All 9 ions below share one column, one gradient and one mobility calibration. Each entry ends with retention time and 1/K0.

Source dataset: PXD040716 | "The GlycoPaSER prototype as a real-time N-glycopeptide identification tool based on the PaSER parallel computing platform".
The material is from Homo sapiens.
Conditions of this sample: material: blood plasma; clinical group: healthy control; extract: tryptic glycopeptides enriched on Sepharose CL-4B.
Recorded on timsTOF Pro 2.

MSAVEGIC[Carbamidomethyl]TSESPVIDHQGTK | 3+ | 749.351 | 12.5 min | 0.960
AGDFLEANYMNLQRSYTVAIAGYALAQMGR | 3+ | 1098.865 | 23.6 min | 1.263
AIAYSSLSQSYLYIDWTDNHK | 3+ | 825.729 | 18.4 min | 1.057
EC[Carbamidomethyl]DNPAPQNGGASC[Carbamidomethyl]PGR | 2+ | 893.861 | 4.4 min | 1.007
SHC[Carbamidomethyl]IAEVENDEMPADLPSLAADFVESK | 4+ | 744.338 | 20.6 min | 1.019
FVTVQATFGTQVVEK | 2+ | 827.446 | 15.5 min | 1.061
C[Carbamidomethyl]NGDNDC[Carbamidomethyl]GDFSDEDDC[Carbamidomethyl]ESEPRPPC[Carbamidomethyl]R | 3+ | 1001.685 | 9.2 min | 0.939
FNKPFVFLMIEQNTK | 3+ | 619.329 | 20.1 min | 0.895
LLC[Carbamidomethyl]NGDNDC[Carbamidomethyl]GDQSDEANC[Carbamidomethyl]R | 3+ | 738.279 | 7.6 min | 0.879